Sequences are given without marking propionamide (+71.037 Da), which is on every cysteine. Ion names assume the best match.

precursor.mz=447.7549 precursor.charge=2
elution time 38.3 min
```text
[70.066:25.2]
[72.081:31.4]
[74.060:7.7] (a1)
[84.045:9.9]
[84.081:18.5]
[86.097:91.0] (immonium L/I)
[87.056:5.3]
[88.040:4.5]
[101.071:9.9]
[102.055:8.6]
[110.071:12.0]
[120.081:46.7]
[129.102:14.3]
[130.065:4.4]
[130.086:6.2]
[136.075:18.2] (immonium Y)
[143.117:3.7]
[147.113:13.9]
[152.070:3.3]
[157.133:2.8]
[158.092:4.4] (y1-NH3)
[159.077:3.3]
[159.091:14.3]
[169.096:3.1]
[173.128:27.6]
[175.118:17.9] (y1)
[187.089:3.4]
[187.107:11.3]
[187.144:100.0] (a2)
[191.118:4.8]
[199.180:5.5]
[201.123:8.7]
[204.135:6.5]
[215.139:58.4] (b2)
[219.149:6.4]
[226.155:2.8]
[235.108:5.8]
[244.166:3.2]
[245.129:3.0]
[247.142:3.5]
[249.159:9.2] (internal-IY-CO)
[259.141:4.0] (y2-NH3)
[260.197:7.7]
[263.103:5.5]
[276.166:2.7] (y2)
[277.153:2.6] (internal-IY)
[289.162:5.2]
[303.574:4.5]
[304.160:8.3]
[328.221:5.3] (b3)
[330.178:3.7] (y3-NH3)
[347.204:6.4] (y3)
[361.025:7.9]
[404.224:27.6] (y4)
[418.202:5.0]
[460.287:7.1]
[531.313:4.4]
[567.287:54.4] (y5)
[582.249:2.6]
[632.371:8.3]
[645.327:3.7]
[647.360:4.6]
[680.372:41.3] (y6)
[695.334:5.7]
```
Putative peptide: TLIYGATR, almost certain, 99%
Monoisotopic mass: 893.4971 Da; Intensity explained: 52%; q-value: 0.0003; From protein: Ig lamda chain variable region (A0A6B9SF33); Location: 50-57; Precursor neutral mass: 893.495 Da; Order taken from the database: T1-L2

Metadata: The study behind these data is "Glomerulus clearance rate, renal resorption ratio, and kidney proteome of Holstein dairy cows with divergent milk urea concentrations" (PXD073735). Source organism: Bos taurus. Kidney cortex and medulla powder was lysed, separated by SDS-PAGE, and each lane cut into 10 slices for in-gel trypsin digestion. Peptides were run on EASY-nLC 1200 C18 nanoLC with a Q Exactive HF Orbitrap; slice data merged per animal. Recorded for this sample: strain: German Holstein; material: kidney cortex and medulla; medium: total mixed ration, 15% crude protein. Digestion protease: trypsin. Mass spectrometer used: Q Exactive HF.